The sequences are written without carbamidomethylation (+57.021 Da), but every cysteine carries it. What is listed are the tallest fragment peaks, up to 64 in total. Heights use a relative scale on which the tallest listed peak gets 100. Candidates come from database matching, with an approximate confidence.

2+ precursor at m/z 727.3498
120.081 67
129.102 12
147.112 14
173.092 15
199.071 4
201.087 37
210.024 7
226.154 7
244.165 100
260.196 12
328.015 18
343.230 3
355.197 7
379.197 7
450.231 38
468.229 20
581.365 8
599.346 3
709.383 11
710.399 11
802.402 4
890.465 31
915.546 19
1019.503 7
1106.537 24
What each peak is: 120.081 immonium F, 129.102 y1-H2O+, 147.112 y1+, 173.092 a2+, 201.087 b2+, 226.154 y2-H2O+, 244.165 y2+, 343.230 y3+, 599.346 y5+, 890.465 y7+, 1019.503 y8+, 1106.537 y9+
Putative peptide: EAFSEYQQQVPK
Confidence: 0.99
Modified residues: none
Molecular formula: C65H96N16O22
Calculated monoisotopic mass: 1452.6885 Da
Error: -2.4 ppm
Bond coverage: 8 of 11
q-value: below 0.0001
Source protein: Uncharacterized protein (PP_5467, A0A140FW16)
Location: 321-332
Neutral mass: 1452.685 Da

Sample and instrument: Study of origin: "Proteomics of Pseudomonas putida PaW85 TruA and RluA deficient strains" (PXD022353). The sample analysed here came from Pseudomonas putida KT2440. Conditions of this sample: strain: PaW85 (KT2440 isogenic); material: whole cells; genotype: wild type; medium: M9 glucose + casamino acids; time: mid-log phase. The proteins were cleaved with trypsin. Measurements were performed with LTQ Orbitrap XL as the instrument.